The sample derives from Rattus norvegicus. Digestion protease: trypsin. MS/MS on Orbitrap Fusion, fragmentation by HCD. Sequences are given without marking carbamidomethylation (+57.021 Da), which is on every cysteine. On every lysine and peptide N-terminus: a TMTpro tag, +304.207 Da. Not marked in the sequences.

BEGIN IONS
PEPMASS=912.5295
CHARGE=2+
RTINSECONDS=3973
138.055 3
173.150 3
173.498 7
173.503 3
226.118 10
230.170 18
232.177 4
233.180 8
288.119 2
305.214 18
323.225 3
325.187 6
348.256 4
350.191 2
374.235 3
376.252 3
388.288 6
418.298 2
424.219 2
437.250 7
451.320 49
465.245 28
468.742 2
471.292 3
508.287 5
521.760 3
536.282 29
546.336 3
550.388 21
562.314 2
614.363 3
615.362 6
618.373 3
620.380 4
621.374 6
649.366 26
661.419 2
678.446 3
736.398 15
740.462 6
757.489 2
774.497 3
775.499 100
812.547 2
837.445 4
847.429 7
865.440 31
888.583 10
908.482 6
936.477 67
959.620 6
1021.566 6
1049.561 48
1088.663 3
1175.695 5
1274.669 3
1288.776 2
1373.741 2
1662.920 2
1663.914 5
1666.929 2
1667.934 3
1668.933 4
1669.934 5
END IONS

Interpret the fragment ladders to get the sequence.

The neutral mass is 1823.044 Da for the 2+ precursor at m/z 912.5295.

Beginning at water plus a proton (19.018), read the y ions from the C-terminus:
y1 451.320: +432.302 = K(+304.21)
y2 550.388: +99.068 = V
y3 678.446: +128.058 = Q
y4 775.499: +97.053 = P
y5 888.583: +113.084 = L/I
y6 959.620: +71.037 = A
y7 1088.663: +129.043 = E
y8 1175.695: +87.032 = S
y9 1288.776: +113.081 = L/I
Remainder from the last y ion to MH+: 535.28 = perhaps A + C(+57.02), after taking off the terminal +304.21 (order unknown)

b ions in order from the N-terminus, measured from a proton (1.007):
b1 465.245: +464.238 = C(+57.02) with the terminal +304.21
b2 536.282: +71.037 = A
b3 649.366: +113.084 = L/I
b4 736.398: +87.032 = S
b5 865.440: +129.042 = E
b6 936.477: +71.037 = A
b7 1049.561: +113.084 = L/I
b9 1274.669: +225.108 = perhaps P + Q (order unknown)
b10 1373.741: +99.072 = V
MH+ less water exceeds the last b ion by 432.30, corresponding to K(+304.21)

Peptide: CALSEALPQVK | calculated mass: 1823.047 Da. These steps cannot tell L from I.

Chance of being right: 99%
Peak annotations: int(PQ) at 226.118 | int(SEA) at 288.119 | intact tag at 305.214 | int(PQV) at 325.187 | a_1 at 437.250 | y_1 at 451.320 | b_1 at 465.245 | a_2 at 508.287 | b_2 at 536.282 | y_2 at 550.388 | a_3 at 621.374 | b_3 at 649.366 | y_3-NH3 at 661.419 | y_3 at 678.446 | b_4 at 736.398 | y_4-H2O at 757.489 | y_4 at 775.499 | a_5 at 837.445 | b_5-H2O at 847.429 | b_5 at 865.440 | y_5 at 888.583 | a_6 at 908.482 | b_6 at 936.477 | y_6 at 959.620 | a_7 at 1021.566 | b_7 at 1049.561 | y_7 at 1088.663 | y_8 at 1175.695 | b_9 at 1274.669 | y_9 at 1288.776 | b_10 at 1373.741